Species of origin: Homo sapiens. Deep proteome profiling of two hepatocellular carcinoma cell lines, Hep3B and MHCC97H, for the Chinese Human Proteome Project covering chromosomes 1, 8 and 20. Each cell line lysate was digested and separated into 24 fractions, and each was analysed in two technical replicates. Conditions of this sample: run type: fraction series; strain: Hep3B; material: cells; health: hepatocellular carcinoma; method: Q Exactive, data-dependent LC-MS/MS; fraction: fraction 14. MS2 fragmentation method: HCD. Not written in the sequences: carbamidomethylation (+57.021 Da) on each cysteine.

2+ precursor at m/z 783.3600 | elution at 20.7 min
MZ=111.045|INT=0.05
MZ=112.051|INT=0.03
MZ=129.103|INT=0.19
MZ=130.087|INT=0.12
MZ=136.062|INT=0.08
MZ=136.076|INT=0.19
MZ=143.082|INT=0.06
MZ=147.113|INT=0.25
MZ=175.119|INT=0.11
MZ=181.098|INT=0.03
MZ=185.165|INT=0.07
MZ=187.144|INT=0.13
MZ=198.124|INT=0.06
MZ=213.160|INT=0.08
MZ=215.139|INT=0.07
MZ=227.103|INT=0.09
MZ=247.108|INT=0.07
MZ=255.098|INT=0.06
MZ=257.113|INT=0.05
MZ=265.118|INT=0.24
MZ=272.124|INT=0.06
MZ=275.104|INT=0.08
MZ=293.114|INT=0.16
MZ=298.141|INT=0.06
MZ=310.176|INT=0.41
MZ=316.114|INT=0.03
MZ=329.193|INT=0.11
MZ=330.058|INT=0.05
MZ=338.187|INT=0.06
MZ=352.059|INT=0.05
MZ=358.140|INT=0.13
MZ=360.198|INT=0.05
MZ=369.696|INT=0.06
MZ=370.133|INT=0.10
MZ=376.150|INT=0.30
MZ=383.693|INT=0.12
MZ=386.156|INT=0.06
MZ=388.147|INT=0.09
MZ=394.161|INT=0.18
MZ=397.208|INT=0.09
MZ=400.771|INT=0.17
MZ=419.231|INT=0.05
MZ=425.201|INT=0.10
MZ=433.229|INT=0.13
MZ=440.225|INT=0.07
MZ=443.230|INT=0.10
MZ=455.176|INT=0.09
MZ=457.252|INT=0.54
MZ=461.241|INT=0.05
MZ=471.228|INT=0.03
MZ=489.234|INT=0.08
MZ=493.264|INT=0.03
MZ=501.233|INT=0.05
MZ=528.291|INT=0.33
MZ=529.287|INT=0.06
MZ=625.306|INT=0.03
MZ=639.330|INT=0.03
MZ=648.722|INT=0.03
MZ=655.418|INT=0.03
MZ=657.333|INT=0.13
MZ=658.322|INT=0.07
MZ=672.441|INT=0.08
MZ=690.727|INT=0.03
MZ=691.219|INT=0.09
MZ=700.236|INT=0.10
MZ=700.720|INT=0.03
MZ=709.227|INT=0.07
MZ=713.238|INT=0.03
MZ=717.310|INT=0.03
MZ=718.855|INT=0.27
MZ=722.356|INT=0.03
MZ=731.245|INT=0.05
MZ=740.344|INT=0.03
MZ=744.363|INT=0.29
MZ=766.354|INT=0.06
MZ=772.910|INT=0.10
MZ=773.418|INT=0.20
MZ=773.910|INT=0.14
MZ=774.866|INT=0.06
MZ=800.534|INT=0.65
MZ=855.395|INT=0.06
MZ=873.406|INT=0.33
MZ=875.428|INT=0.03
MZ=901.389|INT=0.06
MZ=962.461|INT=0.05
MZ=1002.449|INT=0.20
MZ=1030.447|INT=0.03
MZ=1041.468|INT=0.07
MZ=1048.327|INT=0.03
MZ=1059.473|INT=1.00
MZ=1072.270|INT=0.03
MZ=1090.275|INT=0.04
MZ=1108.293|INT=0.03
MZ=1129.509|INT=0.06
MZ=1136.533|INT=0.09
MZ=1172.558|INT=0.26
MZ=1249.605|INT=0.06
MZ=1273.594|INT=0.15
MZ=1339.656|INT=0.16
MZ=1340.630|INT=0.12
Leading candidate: EYTLGEESEAPGQR
Match probability: 0.99
PTMs: none
Formula: C65H100N18O27
Theoretical neutral mass: 1564.7005 Da
Protein: Eukaryotic translation initiation factor 4 gamma 1 (EIF4G1, Q04637)
Protein's organism: Homo sapiens
Explained peaks: {"y10": 1059.473, "y4": 457.252, "y8": 873.406, "y5": 528.291, "b3-H2O": 376.150, "y7": 744.363, "y11": 1172.558, "a2": 265.118, "y9": 1002.449, "immonium Y": 136.076, "b3": 394.161, "b2": 293.114, "y12": 1273.594, "y6": 657.333, "int(TL-CO)": 187.144, "y1": 175.119, "b2-H2O": 275.104, "b4-H2O": 489.234, "int(TL)": 215.139, "y10-H2O": 1041.468, "y4-NH3": 440.225, "y8-H2O": 855.395, "int(EAP)": 298.141, "y3": 360.198, "int(GEE)": 316.114}